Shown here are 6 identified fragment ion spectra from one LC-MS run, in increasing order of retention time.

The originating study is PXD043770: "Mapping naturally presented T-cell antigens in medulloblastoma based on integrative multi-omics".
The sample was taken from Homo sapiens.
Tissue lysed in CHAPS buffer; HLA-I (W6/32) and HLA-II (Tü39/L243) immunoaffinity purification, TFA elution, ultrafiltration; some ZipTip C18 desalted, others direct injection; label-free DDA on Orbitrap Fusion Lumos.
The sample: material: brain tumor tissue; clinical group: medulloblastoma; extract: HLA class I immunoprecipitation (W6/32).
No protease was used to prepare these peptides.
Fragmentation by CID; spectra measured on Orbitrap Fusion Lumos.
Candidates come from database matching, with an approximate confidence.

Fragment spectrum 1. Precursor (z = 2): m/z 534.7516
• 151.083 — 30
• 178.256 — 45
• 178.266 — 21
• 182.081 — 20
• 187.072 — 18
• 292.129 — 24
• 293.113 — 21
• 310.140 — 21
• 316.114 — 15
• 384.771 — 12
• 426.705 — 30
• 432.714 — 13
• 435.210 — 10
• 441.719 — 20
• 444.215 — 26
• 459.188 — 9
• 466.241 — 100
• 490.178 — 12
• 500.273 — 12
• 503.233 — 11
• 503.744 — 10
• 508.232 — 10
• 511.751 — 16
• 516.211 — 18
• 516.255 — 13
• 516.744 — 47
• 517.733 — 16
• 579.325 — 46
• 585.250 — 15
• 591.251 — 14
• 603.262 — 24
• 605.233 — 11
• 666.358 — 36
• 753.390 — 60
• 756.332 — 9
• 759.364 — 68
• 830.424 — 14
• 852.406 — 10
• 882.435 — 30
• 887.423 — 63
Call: GEESSIRQY
Match confidence: 99%
Fragment ions:
• 151.083 — 30 ?
• 178.256 — 45 ?
• 178.266 — 21 ?
• 182.081 — 20 y1
• 187.072 — 18 b2
• 292.129 — 24 y2-H2O
• 293.113 — 21 y2-NH3
• 310.140 — 21 y2
• 316.114 — 15 b3
• 384.771 — 12 ?
• 426.705 — 30 ?
• 432.714 — 13 y7-H2O++
• 435.210 — 10 b8-H2O++
• 441.719 — 20 y7++
• 444.215 — 26 b8++
• 459.188 — 9 ?
• 466.241 — 100 y3
• 490.178 — 12 b5
• 500.273 — 12 ?
• 503.233 — 11 ?
• 503.744 — 10 ?
• 508.232 — 10 ?
• 511.751 — 16 ?
• 516.211 — 18 ?
• 516.255 — 13 ?
• 516.744 — 47 ?
• 517.733 — 16 ?
• 579.325 — 46 y4
• 585.250 — 15 b6-H2O
• 591.251 — 14 ?
• 603.262 — 24 b6
• 605.233 — 11 ?
• 666.358 — 36 y5
• 753.390 — 60 y6
• 756.332 — 9 ?
• 759.364 — 68 b7
• 830.424 — 14 ?
• 852.406 — 10 ?
• 882.435 — 30 y7
• 887.423 — 63 b8

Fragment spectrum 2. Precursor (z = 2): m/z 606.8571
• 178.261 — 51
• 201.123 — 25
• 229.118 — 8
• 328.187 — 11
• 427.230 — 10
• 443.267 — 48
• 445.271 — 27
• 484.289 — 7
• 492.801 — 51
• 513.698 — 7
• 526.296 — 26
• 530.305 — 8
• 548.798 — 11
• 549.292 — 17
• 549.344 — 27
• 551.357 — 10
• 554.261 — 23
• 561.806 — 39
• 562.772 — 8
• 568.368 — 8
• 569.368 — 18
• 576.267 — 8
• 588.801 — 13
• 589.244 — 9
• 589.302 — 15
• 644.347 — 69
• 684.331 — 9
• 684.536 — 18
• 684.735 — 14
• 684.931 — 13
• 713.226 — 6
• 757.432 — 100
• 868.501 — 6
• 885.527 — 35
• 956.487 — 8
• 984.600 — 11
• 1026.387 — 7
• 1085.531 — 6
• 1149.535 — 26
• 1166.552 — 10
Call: DIVKINNQLR
Match confidence: 99%
Fragment ions:
• 178.261 — 51 ?
• 201.123 — 25 a2
• 229.118 — 8 b2
• 328.187 — 11 b3
• 427.230 — 10 ?
• 443.267 — 48 y7++
• 445.271 — 27 ?
• 484.289 — 7 y8-NH3++
• 492.801 — 51 y8++
• 513.698 — 7 ?
• 526.296 — 26 ?
• 530.305 — 8 y4
• 548.798 — 11 ?
• 549.292 — 17 ?
• 549.344 — 27 y9++
• 551.357 — 10 b5-H2O
• 554.261 — 23 ?
• 561.806 — 39 ?
• 562.772 — 8 ?
• 568.368 — 8 ?
• 569.368 — 18 b5
• 576.267 — 8 ?
• 588.801 — 13 ?
• 589.244 — 9 ?
• 589.302 — 15 ?
• 644.347 — 69 y5
• 684.331 — 9 ?
• 684.536 — 18 ?
• 684.735 — 14 ?
• 684.931 — 13 ?
• 713.226 — 6 ?
• 757.432 — 100 y6
• 868.501 — 6 y7-NH3
• 885.527 — 35 y7
• 956.487 — 8 ?
• 984.600 — 11 y8
• 1026.387 — 7 ?
• 1085.531 — 6 ?
• 1149.535 — 26 ?
• 1166.552 — 10 ?

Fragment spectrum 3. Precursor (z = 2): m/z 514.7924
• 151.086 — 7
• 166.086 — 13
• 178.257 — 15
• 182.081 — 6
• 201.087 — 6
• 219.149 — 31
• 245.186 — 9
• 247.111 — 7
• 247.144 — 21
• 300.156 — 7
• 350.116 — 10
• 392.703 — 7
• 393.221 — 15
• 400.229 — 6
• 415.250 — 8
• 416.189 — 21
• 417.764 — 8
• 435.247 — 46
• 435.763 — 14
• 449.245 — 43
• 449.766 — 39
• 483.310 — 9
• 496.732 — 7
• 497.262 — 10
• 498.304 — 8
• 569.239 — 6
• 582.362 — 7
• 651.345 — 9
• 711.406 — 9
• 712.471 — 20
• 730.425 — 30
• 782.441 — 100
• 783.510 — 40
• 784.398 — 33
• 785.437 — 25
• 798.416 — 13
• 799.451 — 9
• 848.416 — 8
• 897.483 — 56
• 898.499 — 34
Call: FVAESHIIL
Match confidence: 95%
Fragment ions:
• 151.086 — 7 ?
• 166.086 — 13 ?
• 178.257 — 15 ?
• 182.081 — 6 ?
• 201.087 — 6 int AE
• 219.149 — 31 a2
• 245.186 — 9 y2
• 247.111 — 7 ?
• 247.144 — 21 b2
• 300.156 — 7 int VAE
• 350.116 — 10 ?
• 392.703 — 7 b7++
• 393.221 — 15 ?
• 400.229 — 6 ?
• 415.250 — 8 ?
• 416.189 — 21 ?
• 417.764 — 8 ?
• 435.247 — 46 ?
• 435.763 — 14 ?
• 449.245 — 43 b8++
• 449.766 — 39 ?
• 483.310 — 9 ?
• 496.732 — 7 ?
• 497.262 — 10 ?
• 498.304 — 8 ?
• 569.239 — 6 ?
• 582.362 — 7 y5
• 651.345 — 9 ?
• 711.406 — 9 y6
• 712.471 — 20 ?
• 730.425 — 30 ?
• 782.441 — 100 y7
• 783.510 — 40 ?
• 784.398 — 33 b7
• 785.437 — 25 ?
• 798.416 — 13 ?
• 799.451 — 9 ?
• 848.416 — 8 ?
• 897.483 — 56 b8
• 898.499 — 34 ?

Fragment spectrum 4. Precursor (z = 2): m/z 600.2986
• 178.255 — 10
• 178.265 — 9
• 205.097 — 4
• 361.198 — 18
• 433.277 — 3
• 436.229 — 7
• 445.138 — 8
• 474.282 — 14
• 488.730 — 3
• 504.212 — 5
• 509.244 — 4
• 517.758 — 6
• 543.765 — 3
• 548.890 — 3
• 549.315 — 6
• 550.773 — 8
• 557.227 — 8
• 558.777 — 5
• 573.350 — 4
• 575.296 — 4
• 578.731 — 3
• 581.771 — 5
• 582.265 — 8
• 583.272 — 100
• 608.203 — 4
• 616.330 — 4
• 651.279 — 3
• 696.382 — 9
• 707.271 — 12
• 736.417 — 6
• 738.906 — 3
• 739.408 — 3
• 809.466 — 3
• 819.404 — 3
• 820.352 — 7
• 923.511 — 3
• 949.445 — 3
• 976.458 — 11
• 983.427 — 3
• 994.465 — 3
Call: M[Oxidation]ENLFINRF
Match confidence: 90%
Fragment ions:
• 178.255 — 10 ?
• 178.265 — 9 ?
• 205.097 — 4 ?
• 361.198 — 18 ?
• 433.277 — 3 ?
• 436.229 — 7 y3
• 445.138 — 8 ?
• 474.282 — 14 ?
• 488.730 — 3 ?
• 504.212 — 5 b4
• 509.244 — 4 b8-NH3++
• 517.758 — 6 b8++
• 543.765 — 3 ?
• 548.890 — 3 ?
• 549.315 — 6 y4
• 550.773 — 8 ?
• 557.227 — 8 ?
• 558.777 — 5 ?
• 573.350 — 4 ?
• 575.296 — 4 ?
• 578.731 — 3 ?
• 581.771 — 5 ?
• 582.265 — 8 ?
• 583.272 — 100 ?
• 608.203 — 4 ?
• 616.330 — 4 ?
• 651.279 — 3 b5
• 696.382 — 9 y5
• 707.271 — 12 ?
• 736.417 — 6 ?
• 738.906 — 3 ?
• 739.408 — 3 ?
• 809.466 — 3 y6
• 819.404 — 3 ?
• 820.352 — 7 ?
• 923.511 — 3 y7
• 949.445 — 3 ?
• 976.458 — 11 ?
• 983.427 — 3 ?
• 994.465 — 3 ?

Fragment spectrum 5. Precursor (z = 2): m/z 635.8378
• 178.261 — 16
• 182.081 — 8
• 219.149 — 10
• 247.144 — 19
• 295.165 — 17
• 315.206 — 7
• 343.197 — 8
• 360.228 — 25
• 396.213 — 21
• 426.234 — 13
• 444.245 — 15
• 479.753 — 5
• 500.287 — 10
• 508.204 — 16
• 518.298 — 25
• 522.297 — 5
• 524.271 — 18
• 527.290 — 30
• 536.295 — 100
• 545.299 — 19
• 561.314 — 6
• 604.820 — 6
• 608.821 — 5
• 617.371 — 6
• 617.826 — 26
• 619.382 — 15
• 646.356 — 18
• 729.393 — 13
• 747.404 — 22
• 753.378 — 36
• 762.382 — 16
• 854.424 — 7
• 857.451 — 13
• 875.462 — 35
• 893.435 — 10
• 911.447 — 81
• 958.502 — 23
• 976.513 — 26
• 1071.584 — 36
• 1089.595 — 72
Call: VFIGTGATGATLY
Match confidence: 99%
Fragment ions:
• 178.261 — 16 ?
• 182.081 — 8 y1
• 219.149 — 10 a2
• 247.144 — 19 b2
• 295.165 — 17 y2
• 315.206 — 7 ?
• 343.197 — 8 int GATL
• 360.228 — 25 b3
• 396.213 — 21 y3
• 426.234 — 13 ?
• 444.245 — 15 ?
• 479.753 — 5 ?
• 500.287 — 10 b5-H2O
• 508.204 — 16 ?
• 518.298 — 25 b5
• 522.297 — 5 ?
• 524.271 — 18 y5
• 527.290 — 30 ?
• 536.295 — 100 ?
• 545.299 — 19 ?
• 561.314 — 6 ?
• 604.820 — 6 ?
• 608.821 — 5 ?
• 617.371 — 6 ?
• 617.826 — 26 ?
• 619.382 — 15 ?
• 646.356 — 18 b7
• 729.393 — 13 b8-H2O
• 747.404 — 22 b8
• 753.378 — 36 y8
• 762.382 — 16 ?
• 854.424 — 7 y9
• 857.451 — 13 b10-H2O
• 875.462 — 35 b10
• 893.435 — 10 y10-H2O
• 911.447 — 81 y10
• 958.502 — 23 b11-H2O
• 976.513 — 26 b11
• 1071.584 — 36 b12-H2O
• 1089.595 — 72 b12

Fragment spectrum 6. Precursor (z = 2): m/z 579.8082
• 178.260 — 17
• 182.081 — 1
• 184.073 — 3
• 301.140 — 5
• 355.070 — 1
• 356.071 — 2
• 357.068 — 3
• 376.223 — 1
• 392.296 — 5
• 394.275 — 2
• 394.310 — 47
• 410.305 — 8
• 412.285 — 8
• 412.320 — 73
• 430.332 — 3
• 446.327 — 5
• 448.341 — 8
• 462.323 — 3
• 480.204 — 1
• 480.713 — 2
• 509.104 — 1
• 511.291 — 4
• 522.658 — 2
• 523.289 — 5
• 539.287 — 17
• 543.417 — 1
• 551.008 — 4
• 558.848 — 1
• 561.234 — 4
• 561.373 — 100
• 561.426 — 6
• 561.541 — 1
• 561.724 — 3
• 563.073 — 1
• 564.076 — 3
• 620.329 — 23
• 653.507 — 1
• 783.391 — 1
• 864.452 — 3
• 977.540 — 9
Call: YVLYPLDLY
Match confidence: 90%
Fragment ions:
• 178.260 — 17 ?
• 182.081 — 1 y1
• 184.073 — 3 ?
• 301.140 — 5 ?
• 355.070 — 1 ?
• 356.071 — 2 ?
• 357.068 — 3 ?
• 376.223 — 1 b3
• 392.296 — 5 ?
• 394.275 — 2 ?
• 394.310 — 47 ?
• 410.305 — 8 ?
• 412.285 — 8 ?
• 412.320 — 73 ?
• 430.332 — 3 ?
• 446.327 — 5 ?
• 448.341 — 8 ?
• 462.323 — 3 ?
• 480.204 — 1 ?
• 480.713 — 2 ?
• 509.104 — 1 ?
• 511.291 — 4 a4
• 522.658 — 2 ?
• 523.289 — 5 ?
• 539.287 — 17 b4
• 543.417 — 1 ?
• 551.008 — 4 ?
• 558.848 — 1 ?
• 561.234 — 4 ?
• 561.373 — 100 ?
• 561.426 — 6 ?
• 561.541 — 1 ?
• 561.724 — 3 ?
• 563.073 — 1 ?
• 564.076 — 3 ?
• 620.329 — 23 y5
• 653.507 — 1 ?
• 783.391 — 1 y6
• 864.452 — 3 b7
• 977.540 — 9 b8